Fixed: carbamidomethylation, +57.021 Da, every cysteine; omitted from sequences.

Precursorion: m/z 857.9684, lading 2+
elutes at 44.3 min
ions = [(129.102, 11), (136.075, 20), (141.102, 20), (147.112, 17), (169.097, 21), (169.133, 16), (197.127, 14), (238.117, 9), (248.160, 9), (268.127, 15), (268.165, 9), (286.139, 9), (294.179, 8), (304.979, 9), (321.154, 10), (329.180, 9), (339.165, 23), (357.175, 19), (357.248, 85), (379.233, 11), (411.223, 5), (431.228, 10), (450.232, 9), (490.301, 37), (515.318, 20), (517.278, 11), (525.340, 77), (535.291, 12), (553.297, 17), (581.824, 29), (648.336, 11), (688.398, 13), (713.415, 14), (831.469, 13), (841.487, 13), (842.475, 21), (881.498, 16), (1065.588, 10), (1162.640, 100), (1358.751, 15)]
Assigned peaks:
147.11	y1 +K
248.16	y2 +T
515.32	y5 +PGL
713.42	y7 +PT
881.50	y9 +PA
1065.59	y11 +PS
1162.64	y12 +P
581.82	y12++
1358.75	y14 +PV
169.10	b2 +AP
357.18	b4 +ST
553.30	b6 +PV
129.10	y1-H2O
238.12	b3-H2O
339.17	b4-H2O
141.10	a2
329.18	a4
169.13	PV-CO internal
197.13	PV internal
268.13	PST-H2O internal
268.17	PGL internal
286.14	PST internal
294.18	PVP internal
450.23	PPSPA internal
Putative peptide: APSTPVPPSPAPTPGLTK
How sure: 99%
Chemical formula: C78H127N19O24
Monoisotopic mass: 1713.9301 Da
Mass error: -4.6 ppm
Backbone bonds with an ion: 9 of 17
From protein: Microspherule protein 1 (Mcrs1, Q99L90)
Neutral mass: 1713.922 Da

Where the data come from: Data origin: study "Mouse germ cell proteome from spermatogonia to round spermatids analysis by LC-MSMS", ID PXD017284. The sample originates from Mus musculus. Sample conditions: material: male germ cells; fraction: fraction 4. The digest was prepared with trypsin. Instrument: Q Exactive HF, HCD.